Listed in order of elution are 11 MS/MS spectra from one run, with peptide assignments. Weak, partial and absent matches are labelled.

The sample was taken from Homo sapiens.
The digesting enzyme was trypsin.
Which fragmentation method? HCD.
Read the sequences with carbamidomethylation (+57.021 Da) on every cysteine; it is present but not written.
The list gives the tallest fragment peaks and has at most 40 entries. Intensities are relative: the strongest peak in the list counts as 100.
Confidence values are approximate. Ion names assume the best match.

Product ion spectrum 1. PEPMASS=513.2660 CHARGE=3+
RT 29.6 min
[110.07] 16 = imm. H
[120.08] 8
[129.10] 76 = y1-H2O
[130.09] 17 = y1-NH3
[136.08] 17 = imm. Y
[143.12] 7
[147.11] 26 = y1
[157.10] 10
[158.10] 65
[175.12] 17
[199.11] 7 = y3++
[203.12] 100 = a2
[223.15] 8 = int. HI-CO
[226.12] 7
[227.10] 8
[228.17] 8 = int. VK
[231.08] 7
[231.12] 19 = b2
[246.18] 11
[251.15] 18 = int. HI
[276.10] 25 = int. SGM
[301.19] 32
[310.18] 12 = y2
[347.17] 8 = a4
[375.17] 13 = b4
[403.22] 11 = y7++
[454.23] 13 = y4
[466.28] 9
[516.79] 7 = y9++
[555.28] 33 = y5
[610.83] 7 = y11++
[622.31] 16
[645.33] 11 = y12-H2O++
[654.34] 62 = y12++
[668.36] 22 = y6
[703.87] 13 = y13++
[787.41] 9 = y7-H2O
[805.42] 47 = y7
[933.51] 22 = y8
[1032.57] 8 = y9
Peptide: MVSGMVKHITGSYK
Est. probability: 0.99
Calculated mass: 1536.7793 Da | Protein: Lysine--tRNA ligase (KARS1, Q15046) | Precursor neutral mass: 1536.776 Da | Order not shown by the fragments: none

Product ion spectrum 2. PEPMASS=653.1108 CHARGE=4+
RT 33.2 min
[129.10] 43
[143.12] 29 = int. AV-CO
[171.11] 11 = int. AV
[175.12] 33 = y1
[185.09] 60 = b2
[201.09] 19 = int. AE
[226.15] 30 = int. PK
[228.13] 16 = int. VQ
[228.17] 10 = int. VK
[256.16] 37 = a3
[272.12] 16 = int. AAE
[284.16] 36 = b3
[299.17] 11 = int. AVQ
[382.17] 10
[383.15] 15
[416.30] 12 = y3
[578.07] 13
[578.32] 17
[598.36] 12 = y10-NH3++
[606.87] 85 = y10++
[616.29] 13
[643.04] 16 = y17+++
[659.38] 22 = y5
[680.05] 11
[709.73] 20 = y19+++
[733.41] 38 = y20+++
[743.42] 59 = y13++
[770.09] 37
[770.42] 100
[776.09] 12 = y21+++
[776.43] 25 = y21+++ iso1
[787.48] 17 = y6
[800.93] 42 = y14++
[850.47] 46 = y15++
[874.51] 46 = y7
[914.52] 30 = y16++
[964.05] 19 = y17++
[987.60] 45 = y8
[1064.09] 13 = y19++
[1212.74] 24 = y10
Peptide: [Acetyl]-AAVQAAEVKVDGSEPKLSKNELKR
Est. probability: 0.99
Calculated mass: 2608.4184 Da | Protein: Lysine--tRNA ligase (KARS1, Q15046) | Precursor neutral mass: 2608.414 Da | Order not shown by the fragments: A1-A2, A6-E7, G12-E14, P15-K16, N20-E21, L22-K23

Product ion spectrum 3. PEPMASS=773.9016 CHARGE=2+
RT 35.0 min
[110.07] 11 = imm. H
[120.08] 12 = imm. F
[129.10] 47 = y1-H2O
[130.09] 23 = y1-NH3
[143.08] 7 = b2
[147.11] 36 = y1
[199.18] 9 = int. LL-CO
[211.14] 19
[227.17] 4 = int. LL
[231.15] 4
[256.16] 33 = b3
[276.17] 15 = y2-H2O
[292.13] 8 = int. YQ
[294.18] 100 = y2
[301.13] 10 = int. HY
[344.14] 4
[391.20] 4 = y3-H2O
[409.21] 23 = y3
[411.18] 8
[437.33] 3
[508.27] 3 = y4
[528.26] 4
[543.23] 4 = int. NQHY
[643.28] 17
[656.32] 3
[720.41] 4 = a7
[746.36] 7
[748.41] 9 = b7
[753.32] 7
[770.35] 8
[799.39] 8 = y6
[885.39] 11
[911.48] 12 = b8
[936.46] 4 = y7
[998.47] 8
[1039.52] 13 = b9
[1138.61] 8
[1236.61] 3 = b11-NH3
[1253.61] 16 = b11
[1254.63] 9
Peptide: AALLNQHYQVN[Deamidated]FK
Est. probability: 0.99
Calculated mass: 1545.7940 Da | Protein: Bifunctional glutamate/proline--tRNA ligase (EPRS1, P07814) | Precursor neutral mass: 1545.789 Da | Order not shown by the fragments: L4-Q6

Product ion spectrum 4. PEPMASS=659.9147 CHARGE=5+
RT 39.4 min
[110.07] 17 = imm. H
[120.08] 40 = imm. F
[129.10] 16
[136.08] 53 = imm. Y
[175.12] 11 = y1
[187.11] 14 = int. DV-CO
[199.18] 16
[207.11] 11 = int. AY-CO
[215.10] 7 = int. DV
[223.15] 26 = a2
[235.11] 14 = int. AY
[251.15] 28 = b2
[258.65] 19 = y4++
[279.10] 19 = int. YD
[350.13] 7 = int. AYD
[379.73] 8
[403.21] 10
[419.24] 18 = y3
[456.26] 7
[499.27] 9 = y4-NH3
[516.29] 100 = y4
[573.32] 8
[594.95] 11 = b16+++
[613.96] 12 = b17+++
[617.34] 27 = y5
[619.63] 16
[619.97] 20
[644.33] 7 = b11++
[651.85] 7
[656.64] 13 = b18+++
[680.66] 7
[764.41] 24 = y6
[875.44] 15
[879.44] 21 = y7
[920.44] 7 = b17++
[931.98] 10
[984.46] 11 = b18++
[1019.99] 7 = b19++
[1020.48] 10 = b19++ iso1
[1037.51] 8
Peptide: HITGSYKVTYHPDGPEGQAYDVDFTPPFR selected as M+1
Est. probability: 0.90
Calculated mass: 3293.5418 Da | Protein: Lysine--tRNA ligase (KARS1, Q15046) | Precursor neutral mass: 3294.537 Da (M+1 peak) | Order not shown by the fragments: H1-I2, T3-H11, P12-E16, Y20-V22, P27-F28

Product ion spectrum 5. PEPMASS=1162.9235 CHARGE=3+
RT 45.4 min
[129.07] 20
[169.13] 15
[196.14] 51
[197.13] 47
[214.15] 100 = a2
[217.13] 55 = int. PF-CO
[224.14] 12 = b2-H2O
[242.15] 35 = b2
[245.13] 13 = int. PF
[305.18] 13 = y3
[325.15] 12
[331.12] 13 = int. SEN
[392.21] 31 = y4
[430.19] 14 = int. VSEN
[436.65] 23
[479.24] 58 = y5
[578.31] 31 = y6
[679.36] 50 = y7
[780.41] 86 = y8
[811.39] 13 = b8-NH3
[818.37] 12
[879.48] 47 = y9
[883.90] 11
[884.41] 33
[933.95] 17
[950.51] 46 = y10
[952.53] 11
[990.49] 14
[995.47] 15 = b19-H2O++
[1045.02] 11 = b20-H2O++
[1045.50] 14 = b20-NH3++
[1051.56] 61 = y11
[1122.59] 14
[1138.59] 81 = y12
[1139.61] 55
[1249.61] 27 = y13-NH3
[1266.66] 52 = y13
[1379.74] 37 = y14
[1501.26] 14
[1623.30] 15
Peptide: QIPFPSGTPLHANSMVSENVIQSTAVTTVSSGTK selected as M+1
Est. probability: 0.85
Calculated mass: 3484.7508 Da | Protein: Aminoacyl tRNA synthase complex-interacting multifunctional protein 1 (AIMP1, Q12904) | Precursor neutral mass: 3485.749 Da (M+1 peak) | Order not shown by the fragments: Q1-I2, P3-V20, G32-K34

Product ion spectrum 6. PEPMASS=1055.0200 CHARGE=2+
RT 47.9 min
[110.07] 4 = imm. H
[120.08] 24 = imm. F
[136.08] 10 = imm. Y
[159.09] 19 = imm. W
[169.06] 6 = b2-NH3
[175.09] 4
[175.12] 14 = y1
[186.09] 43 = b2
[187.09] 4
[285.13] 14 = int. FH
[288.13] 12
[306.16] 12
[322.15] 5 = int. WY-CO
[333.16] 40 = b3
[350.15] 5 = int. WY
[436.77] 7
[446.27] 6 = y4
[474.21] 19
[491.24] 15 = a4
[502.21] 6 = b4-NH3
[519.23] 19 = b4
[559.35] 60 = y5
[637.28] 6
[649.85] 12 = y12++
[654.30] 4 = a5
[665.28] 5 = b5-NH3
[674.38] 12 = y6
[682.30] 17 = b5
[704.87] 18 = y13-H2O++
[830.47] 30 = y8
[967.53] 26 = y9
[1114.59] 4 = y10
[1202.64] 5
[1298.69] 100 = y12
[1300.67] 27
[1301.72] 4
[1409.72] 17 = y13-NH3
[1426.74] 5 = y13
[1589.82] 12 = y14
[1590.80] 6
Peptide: ANFWYQPSFHGVDLSALR selected as M+1
Est. probability: 0.90
Calculated mass: 2107.0276 Da | Protein: Histone-arginine methyltransferase CARM1 (CARM1, Q86X55) | Precursor neutral mass: 2108.025 Da (M+1 peak) | Order not shown by the fragments: A1-N2, P7-S8, G11-V12, S15-L17

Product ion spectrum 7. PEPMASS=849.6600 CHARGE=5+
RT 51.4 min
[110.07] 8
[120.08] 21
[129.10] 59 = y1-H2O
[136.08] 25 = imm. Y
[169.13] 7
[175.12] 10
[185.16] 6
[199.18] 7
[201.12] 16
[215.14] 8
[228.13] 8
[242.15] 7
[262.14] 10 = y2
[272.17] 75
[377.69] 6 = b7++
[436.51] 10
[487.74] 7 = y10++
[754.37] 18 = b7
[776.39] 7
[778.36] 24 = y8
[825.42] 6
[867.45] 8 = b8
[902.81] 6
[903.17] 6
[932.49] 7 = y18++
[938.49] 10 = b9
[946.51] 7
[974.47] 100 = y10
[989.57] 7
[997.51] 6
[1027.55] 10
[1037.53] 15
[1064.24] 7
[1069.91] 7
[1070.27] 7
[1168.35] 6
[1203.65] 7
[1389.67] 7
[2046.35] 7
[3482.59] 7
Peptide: APKDQVDIAVQELLQLKAQYKSLIGVEYKPVSATGAEDK selected as M+1
Est. probability: 0.55
Precursor neutral mass: 4243.264 Da (M+1 peak)

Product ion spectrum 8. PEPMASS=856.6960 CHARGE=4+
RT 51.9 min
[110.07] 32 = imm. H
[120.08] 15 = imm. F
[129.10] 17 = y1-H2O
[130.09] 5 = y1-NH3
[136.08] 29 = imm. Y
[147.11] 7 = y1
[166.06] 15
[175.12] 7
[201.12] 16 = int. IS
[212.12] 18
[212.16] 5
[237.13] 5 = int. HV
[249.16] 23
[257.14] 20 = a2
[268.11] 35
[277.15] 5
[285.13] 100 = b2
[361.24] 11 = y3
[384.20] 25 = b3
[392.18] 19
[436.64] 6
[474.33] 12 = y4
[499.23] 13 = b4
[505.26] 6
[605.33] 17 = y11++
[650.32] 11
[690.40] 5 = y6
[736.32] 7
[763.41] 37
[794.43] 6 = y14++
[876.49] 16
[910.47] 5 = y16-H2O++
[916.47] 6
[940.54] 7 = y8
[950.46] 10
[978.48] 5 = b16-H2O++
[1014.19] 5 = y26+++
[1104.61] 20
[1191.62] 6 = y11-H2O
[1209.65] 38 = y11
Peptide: FHVDISLTDFIQK[Acetyl]YSHLQPGDHLTDITLK
Est. probability: 0.90
Calculated mass: 3422.7511 Da | Protein: Lysine--tRNA ligase (KARS1, Q15046) | Precursor neutral mass: 3422.755 Da | Order not shown by the fragments: F1-H2, I5-S15, H16-Q18, P19-D21, H22-L23, T24-D25, T27-L28

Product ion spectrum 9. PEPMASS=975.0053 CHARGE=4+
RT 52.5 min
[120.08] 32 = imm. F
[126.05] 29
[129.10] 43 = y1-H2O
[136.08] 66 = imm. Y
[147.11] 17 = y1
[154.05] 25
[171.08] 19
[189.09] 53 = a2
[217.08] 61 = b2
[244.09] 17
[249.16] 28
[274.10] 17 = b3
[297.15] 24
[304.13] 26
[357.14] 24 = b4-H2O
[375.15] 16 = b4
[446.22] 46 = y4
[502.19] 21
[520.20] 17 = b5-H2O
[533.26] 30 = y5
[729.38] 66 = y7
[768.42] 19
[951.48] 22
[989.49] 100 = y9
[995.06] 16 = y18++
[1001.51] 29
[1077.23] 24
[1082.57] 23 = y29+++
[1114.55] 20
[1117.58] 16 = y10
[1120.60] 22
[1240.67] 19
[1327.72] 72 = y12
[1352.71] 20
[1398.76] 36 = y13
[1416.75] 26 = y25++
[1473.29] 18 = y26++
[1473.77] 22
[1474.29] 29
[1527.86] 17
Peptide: SEGTYLNSVIESHTEFIFTTIKAPLKPYPVSPSDK selected as M+1
Est. probability: 0.90
Calculated mass: 3894.9931 Da | Protein: Isoleucine--tRNA ligase, cytoplasmic (IARS1, P41252) | Precursor neutral mass: 3895.992 Da (M+1 peak) | Order not shown by the fragments: S1-E2, Y5-L6, N7-V9, E11-I17, F18-K22, P24-L25, P27-Y28, P29-V30, P32-D34

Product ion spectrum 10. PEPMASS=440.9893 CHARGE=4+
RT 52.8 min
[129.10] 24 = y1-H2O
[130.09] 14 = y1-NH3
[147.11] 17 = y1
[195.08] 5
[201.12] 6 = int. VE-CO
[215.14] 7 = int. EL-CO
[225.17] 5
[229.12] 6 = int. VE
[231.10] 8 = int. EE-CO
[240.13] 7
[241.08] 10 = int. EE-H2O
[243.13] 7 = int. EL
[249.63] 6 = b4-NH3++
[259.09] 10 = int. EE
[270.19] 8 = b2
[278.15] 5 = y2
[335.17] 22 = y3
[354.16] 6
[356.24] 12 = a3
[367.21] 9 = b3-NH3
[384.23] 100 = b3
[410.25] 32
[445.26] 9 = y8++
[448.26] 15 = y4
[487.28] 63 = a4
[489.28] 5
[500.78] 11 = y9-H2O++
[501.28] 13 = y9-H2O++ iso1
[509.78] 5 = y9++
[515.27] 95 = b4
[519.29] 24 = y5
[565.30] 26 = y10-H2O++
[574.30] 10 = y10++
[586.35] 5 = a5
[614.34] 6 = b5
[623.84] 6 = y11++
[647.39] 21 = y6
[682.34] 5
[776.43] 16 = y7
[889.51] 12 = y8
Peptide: RINMVEELEKALGMK
Est. probability: 0.99
Calculated mass: 1759.9325 Da | Protein: Lysine--tRNA ligase (KARS1, Q15046) | Precursor neutral mass: 1759.928 Da | Order not shown by the fragments: R1-I2

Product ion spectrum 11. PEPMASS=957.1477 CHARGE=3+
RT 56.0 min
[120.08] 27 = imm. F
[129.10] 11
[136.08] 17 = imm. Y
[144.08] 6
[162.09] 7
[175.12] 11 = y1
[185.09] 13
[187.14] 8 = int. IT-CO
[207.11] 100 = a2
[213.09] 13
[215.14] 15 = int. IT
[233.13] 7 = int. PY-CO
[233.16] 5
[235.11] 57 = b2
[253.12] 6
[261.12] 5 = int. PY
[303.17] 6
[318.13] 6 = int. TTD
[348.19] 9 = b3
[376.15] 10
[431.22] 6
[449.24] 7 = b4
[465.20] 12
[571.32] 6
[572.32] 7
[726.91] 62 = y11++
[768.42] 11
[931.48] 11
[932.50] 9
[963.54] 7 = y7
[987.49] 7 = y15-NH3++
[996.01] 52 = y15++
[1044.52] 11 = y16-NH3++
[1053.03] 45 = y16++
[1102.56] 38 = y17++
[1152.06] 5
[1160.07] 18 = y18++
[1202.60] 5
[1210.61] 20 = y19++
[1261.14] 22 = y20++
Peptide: SFITTDVNPYYDSFVRWQFLTLR selected as M+1
Est. probability: 0.90
Calculated mass: 2867.4283 Da | Protein: Leucine--tRNA ligase, cytoplasmic (LARS1, Q9P2J5) | Precursor neutral mass: 2868.421 Da (M+1 peak) | Order not shown by the fragments: S1-F2, P9-D12, S13-R16, W17-L22